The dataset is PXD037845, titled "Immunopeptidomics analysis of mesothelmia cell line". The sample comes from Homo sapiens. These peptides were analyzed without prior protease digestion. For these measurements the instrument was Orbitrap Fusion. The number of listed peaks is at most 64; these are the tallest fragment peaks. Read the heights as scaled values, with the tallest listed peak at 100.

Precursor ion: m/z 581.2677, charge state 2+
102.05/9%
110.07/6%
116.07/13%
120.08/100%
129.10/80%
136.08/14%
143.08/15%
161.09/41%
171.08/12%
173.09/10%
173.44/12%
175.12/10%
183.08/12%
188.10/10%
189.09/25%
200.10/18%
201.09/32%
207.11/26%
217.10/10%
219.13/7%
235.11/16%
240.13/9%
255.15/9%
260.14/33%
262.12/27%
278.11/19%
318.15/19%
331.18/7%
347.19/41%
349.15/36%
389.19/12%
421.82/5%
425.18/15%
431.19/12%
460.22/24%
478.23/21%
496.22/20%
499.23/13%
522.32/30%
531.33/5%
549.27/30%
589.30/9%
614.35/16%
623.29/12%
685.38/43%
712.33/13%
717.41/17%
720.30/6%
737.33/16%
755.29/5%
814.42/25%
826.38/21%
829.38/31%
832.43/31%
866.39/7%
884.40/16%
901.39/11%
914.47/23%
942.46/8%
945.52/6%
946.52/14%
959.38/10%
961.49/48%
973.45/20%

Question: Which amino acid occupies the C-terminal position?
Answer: Alanine, A.

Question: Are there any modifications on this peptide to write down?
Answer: No, none.

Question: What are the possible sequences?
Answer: TSFNYAMKEA (99%)

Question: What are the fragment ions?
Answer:
102.05,imm E
120.08,imm F
136.08,imm Y
161.09,a2
171.08,b2-18
189.09,b2
201.09,y2-18
318.15,b3-18
331.18,int. AMK
347.19,y3
349.15,int. SFN
389.19,int. MKE
425.18,int. FNY
460.22,y4-18
478.23,y4
496.22,int. FNYA
549.27,y5
712.33,y6
826.38,y7
973.45,y8